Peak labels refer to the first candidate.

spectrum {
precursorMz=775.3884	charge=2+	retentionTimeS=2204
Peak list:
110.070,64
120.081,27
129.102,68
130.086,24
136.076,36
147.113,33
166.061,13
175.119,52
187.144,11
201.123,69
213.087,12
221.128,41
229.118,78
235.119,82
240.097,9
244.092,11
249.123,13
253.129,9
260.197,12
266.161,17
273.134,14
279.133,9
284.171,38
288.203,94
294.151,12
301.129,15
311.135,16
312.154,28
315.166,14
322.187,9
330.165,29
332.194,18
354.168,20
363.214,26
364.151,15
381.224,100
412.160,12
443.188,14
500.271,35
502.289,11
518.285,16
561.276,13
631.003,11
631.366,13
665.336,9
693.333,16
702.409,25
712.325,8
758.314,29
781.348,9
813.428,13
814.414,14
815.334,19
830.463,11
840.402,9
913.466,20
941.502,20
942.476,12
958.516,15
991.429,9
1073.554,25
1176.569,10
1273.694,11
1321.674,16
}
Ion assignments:
| m/z | ion |
|---|---|
| 147.11 | y1 +K |
| 284.17 | y2 +H |
| 381.22 | y3 +P |
| 518.29 | y4 +H |
| 631.37 | y5 +L |
| 702.41 | y6 +A |
| 830.46 | y7 +Q |
| 958.52 | y8 +Q |
| 1073.55 | y9 +D |
| 1321.67 | y11 +TF |
| 229.12 | b2 +VE |
| 330.17 | b3 +T |
| 129.10 | y1-H2O |
| 130.09 | y1-NH3 |
| 266.16 | y2-H2O |
| 363.21 | y3-H2O |
| 500.27 | y4-H2O |
| 813.43 | y7-NH3 |
| 941.50 | y8-NH3 |
| 312.15 | b3-H2O |
| 693.33 | b12-H2O++ |
| 201.12 | a2 |
| 221.13 | internal-TF-CO |
| 235.12 | internal-HP |
| 244.09 | internal-DQ |
| 249.12 | internal-TF |
| 322.19 | internal-ALH |
| 364.15 | internal-TFD |
| 443.19 | internal-DQQA |
| 110.07 | imm. H |
| 120.08 | imm. F |
Best candidate: VETFDQQALHPHK [firm, 99%]
Molecular formula: C69H104N20O21
Monoisotopic mass: 1548.7685 Da
Error: -4.0 ppm
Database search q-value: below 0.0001
Protein match: Malectin domain-containing protein (A0A5K4F9E9)
Species: Schistosoma mansoni
Precursor neutral mass: 1548.762 Da
Order not shown by the fragments: V1-E2

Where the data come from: The origin of the sample is Schistosoma mansoni. Recorded for this sample: material: male head; time: adult, 45 days after mouse infection; sex: male. Protein digestion was performed with trypsin.